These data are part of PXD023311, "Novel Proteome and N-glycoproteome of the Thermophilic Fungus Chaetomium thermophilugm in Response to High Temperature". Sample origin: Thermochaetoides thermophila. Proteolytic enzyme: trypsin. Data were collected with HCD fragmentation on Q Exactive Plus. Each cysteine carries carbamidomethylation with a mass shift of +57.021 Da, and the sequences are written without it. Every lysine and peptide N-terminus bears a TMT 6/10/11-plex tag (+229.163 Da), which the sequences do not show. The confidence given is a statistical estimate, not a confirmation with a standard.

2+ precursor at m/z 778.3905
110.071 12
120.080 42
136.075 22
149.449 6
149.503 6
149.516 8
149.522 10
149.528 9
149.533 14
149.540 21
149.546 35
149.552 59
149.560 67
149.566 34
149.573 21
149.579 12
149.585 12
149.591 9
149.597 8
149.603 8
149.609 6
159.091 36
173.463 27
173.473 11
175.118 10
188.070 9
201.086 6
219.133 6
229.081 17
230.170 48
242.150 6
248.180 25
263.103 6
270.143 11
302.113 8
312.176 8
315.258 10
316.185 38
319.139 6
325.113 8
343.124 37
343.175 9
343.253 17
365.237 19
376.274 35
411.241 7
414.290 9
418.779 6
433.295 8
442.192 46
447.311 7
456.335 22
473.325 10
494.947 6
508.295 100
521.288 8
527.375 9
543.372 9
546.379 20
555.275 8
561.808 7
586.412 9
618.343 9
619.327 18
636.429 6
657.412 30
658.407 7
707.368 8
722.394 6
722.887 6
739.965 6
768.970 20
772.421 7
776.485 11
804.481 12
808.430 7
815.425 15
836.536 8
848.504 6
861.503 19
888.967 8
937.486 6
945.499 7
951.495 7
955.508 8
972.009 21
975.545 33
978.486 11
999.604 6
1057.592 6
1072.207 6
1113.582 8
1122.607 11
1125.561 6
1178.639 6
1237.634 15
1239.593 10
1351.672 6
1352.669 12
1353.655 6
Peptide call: IISGGFGNFDNW
Estimated confidence: 99%
Chemical formula: C70[13C]4H103N16[15N]O20 | Error: -0.3 ppm | Bonds covered: 10 of 11 | Protein match: Peptidyl-prolyl cis-trans isomerase-like 2 (CTHT_0070810, G0SFH2) | Position in protein: 590-601 | Observed mass: 1554.766 Da
Labelled peaks: intact tag (230.17), imm F (120.08), imm W (159.09), b8 (975.55), b5 (657.41), b2 (456.34), b7 (861.50), b1 (343.25), b10 (1237.63), b6 (804.48), b9 (1122.61), a6 (776.49), a1 (315.26), b3 (543.37), y2-NH3 (302.11), y2 (319.14), b11 (1351.67)